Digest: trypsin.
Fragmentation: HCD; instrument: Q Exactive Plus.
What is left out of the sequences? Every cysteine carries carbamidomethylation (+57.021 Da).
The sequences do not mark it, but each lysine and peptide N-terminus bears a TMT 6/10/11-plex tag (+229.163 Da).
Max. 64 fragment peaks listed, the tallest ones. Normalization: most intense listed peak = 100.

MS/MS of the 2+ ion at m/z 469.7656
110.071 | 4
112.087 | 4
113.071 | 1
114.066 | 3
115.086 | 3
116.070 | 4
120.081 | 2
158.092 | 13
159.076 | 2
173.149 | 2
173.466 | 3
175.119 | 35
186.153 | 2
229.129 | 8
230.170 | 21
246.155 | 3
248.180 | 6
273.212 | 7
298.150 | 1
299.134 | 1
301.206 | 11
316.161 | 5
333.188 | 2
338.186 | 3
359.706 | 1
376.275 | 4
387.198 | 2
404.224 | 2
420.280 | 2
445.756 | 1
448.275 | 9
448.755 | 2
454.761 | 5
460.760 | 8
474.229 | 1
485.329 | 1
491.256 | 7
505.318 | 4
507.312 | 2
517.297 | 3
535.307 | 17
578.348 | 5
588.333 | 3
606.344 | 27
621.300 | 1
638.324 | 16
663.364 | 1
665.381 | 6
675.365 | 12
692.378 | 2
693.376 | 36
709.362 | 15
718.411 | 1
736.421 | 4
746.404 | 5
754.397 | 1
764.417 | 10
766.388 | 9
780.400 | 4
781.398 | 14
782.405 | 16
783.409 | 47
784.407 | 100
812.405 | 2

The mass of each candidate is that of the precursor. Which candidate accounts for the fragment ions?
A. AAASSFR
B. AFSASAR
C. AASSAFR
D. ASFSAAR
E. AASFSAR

AFSASAR (B). For the b and y ions, the match counts are 4 for A, 12 for B, 4 for C, 8 for D and 8 for E.

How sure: 0.99
Assigned peaks:
175.119 → y1
246.155 → y2
333.188 → y3
404.224 → y4
491.256 → y5
638.324 → y6
301.206 → b1
448.275 → b2
535.307 → b3
606.344 → b4
693.376 → b5
764.417 → b6
158.092 → y1-NH3
229.129 → y2-NH3
316.161 → y3-NH3
387.198 → y4-NH3
474.229 → y5-NH3
621.300 → y6-NH3
517.297 → b3-H2O
588.333 → b4-H2O
675.365 → b5-H2O
746.404 → b6-H2O
273.212 → a1
420.280 → a2
507.312 → a3
578.348 → a4
665.381 → a5
736.421 → a6
460.760 → precursor-H2O 2+
159.076 → int. SA
112.087 → imm R-NH3
120.081 → imm F
230.170 → cleaved tag